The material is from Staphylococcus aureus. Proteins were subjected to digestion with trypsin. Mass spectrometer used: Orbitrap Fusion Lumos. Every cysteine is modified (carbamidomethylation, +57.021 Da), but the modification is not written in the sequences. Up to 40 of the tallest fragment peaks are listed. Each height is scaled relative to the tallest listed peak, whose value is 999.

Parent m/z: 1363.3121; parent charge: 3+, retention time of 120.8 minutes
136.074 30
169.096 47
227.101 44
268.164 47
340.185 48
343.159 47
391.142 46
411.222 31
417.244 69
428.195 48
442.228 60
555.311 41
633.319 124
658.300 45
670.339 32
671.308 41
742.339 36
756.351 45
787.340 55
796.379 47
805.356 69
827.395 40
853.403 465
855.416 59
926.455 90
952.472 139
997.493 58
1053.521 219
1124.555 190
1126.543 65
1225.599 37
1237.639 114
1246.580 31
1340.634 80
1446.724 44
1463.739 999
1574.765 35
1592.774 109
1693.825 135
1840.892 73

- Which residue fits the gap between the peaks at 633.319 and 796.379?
  The peaks are 163.060 apart, matching tyrosine (Y) with residue mass 163.063.

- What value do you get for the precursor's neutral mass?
  4086.914 Da, which is the difference m/z − 1.00728 multiplied by 3.

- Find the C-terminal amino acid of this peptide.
  The residue is lysine (K).

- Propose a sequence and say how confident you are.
  VAAEAIDGQAAEVDYIGM(ox)PAVCFTEPELATVGYSEAQAK, probability 0.99

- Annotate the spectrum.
  y14 at 1463.739, y8 at 853.403, y10 at 1053.521, y11 at 1124.555, y9 at 952.472, y16 at 1693.825, y6 at 633.319, y12 at 1237.639, y15 at 1592.774, b10 at 926.455, b14 at 1340.634, y17 at 1840.892, y4 at 417.244, b12 at 1126.543, b5 at 442.228, b9 at 855.416, b11 at 997.493, int PAVC at 428.195, int PEL at 340.185, int PAV at 268.164, int AAEA at 343.159, int PA at 169.096, y7 at 796.379, int EP at 227.101, b6 at 555.311, b13 at 1225.599, y15-H2O at 1574.765, b7 at 670.339, int PELA at 411.222, imm. Y at 136.074